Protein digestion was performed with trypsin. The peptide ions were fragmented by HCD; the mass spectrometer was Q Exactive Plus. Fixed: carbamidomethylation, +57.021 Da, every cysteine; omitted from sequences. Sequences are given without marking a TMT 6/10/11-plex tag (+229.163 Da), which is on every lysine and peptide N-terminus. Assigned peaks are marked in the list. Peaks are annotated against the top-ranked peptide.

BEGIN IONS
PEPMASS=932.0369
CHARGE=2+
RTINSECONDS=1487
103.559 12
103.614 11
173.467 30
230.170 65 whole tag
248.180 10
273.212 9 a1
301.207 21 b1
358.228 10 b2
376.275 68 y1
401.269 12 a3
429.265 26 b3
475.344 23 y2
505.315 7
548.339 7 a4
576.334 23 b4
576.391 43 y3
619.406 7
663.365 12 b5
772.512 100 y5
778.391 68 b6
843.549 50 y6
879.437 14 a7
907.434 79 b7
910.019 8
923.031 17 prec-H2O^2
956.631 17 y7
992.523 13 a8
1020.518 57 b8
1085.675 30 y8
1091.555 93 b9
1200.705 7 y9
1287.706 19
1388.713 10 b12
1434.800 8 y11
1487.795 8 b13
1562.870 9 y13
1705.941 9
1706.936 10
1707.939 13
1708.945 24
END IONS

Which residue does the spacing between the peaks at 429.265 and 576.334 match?
The gap amounts to 147.069; the matching residue is phenylalanine (F) at residue mass 147.068.

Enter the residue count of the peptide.
Length: 14 residues.

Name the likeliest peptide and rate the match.
1) AGAFSDEIAPVTVK (confidence 0.99)

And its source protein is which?
acetyl-CoA C-acetyltransferase (CTHT_0034340, G0S665, Chaetomium thermophilum), residues 224 to 237.

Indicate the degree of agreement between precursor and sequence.
The calculated m/z is 932.0350, so the error is +2.0 ppm.